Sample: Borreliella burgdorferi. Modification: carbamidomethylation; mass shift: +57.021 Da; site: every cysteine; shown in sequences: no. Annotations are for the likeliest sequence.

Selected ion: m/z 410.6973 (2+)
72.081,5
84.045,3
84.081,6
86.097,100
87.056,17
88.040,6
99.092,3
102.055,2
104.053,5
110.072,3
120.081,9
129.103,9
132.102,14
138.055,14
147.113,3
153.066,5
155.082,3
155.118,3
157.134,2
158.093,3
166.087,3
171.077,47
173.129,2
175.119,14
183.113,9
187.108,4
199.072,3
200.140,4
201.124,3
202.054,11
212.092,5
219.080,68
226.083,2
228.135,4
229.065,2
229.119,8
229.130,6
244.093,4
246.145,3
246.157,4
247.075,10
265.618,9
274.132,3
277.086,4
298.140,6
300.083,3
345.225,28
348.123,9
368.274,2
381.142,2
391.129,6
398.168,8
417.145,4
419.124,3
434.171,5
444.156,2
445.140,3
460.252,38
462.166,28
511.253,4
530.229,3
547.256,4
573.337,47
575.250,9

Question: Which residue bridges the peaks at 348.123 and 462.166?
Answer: The observed gap, 114.043, agrees with the residue mass of asparagine (N), 114.043.

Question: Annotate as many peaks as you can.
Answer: 132.102: y(1) +L, 246.145: y(2) +N, 219.080: b(2) +AM(+15.99), 348.123: b(3) +E, 462.166: b(4) +N, 575.250: b(5) +I, 228.135: y(2)-H2O, 229.119: y(2)-NH3, 155.082: b(2)-CH4SO, 398.168: b(4)-CH4SO, 444.156: b(4)-H2O, 445.140: b(4)-NH3, 511.253: b(5)-CH4SO, 434.171: a(4), 547.256: a(5), 391.129: internal-M(+15.99)EN, 84.045: Imm-E-H2O, 86.097: Imm-L/I, 87.056: Imm-N, 102.055: Imm-E, 104.053: Imm-M

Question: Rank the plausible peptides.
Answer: AM(+15.99)ENINL (99%)

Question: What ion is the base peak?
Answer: At m/z 86.097 the ion is Imm-L/I, which denotes the immonium ion of leucine or isoleucine.

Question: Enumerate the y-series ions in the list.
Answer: y1 and y2.